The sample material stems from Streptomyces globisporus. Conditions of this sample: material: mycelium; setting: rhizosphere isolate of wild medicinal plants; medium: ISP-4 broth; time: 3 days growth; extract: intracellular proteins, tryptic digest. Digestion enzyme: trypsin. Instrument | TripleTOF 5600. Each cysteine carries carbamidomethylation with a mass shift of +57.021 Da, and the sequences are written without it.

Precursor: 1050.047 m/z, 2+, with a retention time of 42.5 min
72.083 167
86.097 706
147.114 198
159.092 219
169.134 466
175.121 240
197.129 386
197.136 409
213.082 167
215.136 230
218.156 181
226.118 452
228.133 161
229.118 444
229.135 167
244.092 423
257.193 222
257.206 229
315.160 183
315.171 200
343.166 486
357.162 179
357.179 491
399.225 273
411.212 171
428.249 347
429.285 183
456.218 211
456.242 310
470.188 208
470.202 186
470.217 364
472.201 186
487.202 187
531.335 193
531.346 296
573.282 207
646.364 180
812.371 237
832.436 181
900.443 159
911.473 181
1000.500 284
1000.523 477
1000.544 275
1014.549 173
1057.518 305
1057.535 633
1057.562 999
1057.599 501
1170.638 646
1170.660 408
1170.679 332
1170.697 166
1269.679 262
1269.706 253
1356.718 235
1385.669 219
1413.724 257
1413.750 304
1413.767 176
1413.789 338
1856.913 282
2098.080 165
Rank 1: LDAGVETGSVIGPAWDSLLAK
Confidence: 99%
Chemical formula: C94H151N23O31
Explained intensity: 36%
Bonds covered: 10 of 20
Taxon: Streptomyces globisporus
Peak assignments: 147.114 = y1, 531.346 = y5, 1000.544 = y9, 1057.562 = y10, 1170.660 = y11, 1269.706 = y12, 1413.767 = y14, 229.118 = b2, 357.179 = b4, 456.242 = b5, 812.371 = b9-H2O, 428.249 = a5, 226.118 = GPA internal, 228.133 = AGV internal, 244.092 = DAG internal, 470.202 = PAWD internal, 72.083 = immonium V, 86.097 = immonium L/I, 159.092 = immonium W